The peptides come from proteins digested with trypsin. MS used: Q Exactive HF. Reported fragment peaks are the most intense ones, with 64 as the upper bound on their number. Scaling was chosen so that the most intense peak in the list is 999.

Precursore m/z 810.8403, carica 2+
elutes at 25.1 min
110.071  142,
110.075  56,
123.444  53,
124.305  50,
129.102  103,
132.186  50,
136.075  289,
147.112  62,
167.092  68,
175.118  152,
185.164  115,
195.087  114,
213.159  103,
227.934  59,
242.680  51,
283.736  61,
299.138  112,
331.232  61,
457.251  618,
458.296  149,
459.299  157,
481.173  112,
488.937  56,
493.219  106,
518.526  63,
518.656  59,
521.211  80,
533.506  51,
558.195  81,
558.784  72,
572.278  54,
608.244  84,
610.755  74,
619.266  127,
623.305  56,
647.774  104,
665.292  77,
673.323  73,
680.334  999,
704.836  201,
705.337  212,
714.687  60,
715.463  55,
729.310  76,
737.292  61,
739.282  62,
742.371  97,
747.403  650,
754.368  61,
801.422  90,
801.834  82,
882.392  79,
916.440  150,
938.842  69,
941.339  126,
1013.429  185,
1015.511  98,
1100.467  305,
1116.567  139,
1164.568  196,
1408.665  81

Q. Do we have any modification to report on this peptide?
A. No.

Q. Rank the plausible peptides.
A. YYGHSMSDPGTSYR (firm)

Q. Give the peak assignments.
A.
* 110.071 = imm(H)
* 136.075 = imm(Y)
* 175.118 = y1
* 299.138 = a2
* 493.219 = a4
* 521.211 = b4
* 608.244 = b5
* 610.755 = y11-NH3(2+)
* 619.266 = y11(2+)
* 647.774 = y12(2+)
* 680.334 = y6
* 729.310 = y13(2+)
* 739.282 = b6
* 801.834 = prec-H2O(2+)
* 882.392 = y8
* 941.339 = b8
* 1013.429 = y9
* 1100.467 = y10
Likely co-fragmented peptide: IVYETVDKTDPNAR (2+), giving b2 213.159, y4 457.251, y5 572.278, y6 673.323, y7 801.422, y8 916.440, y9 1015.511, y10 1116.567, b10 1164.568, y12 1408.665